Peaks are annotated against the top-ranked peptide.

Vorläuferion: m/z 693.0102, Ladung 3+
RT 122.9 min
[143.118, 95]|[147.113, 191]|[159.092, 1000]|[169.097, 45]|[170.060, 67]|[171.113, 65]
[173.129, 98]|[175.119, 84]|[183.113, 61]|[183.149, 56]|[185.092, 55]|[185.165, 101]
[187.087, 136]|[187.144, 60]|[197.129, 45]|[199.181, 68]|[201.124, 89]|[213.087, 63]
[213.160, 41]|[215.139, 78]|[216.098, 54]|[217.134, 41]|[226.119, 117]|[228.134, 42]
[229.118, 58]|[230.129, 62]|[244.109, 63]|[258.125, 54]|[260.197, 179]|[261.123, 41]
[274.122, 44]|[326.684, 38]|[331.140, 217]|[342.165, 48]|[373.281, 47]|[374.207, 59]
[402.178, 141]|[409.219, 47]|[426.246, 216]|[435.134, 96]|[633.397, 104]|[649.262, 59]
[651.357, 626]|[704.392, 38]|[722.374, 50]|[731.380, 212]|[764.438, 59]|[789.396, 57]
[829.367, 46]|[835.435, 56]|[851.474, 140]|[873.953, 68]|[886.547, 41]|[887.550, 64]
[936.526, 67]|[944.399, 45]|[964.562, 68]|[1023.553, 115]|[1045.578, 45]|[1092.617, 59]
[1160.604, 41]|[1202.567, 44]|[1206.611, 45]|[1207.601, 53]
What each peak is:
143.118  internal AV-CO
147.113  y1
159.092  imm. W
171.113  internal AV
185.092  internal DP-CO
187.144  y3 2+
213.087  internal DP
230.129  internal WA-CO
244.109  internal GW
258.125  internal WA
260.197  y2
261.123  internal PY
331.140  b3
373.281  y3
374.207  y6-NH3 2+
402.178  b4
633.397  y5
722.374  y13-H2O 2+
731.380  y13 2+
764.438  y6
873.953  y16 2+
936.526  y8
1023.553  y9
1160.604  y10
Possible peptides: {"SGWAVDPFGHSATMPYLLK": 0.99}
Elemental formula: C97H141N23O26S
Precursor error: -2.5 ppm
Intensity explained: 49%
Cleavages seen: 11 of 18
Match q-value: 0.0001
Species: Dicentrarchus labrax
Residues the ladder does not order: S1-W3, V5-D6, P7-G9, A12-T13, P15-Y16

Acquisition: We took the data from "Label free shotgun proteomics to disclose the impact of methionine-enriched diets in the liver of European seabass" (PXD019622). Source species: Dicentrarchus labrax. Recorded for this sample: material: liver; time: 85 days of feeding. The proteins were cleaved with trypsin. Instrument: Q Exactive.